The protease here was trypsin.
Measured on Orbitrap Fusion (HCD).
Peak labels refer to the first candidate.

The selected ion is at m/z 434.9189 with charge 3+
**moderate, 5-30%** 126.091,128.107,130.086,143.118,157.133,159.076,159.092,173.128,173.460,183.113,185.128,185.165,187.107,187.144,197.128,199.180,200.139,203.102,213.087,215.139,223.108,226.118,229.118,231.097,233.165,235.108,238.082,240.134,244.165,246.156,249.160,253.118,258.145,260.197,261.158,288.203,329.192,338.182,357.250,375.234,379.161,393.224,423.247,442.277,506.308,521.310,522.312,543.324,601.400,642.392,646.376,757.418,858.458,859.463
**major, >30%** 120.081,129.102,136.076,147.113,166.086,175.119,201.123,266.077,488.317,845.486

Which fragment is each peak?
175.12 y1 | 246.16 y2 | 393.22 y3 | 506.31 y4 | 845.49 y7 | 423.25 y7^2 | 201.12 b2 | 183.11 b2-H2O | 173.13 a2 | 120.08 imm. F

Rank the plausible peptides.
{"VTEKPEILFAR": "confident, 99%"}

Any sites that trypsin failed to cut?
None.

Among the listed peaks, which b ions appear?
b2.

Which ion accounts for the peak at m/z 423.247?
The peak at m/z 423.247 belongs to y7^2, i.e. the last 7 residues (PEILFAR), charge 2+.

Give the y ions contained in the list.
y1, y2, y3, y4 and y7.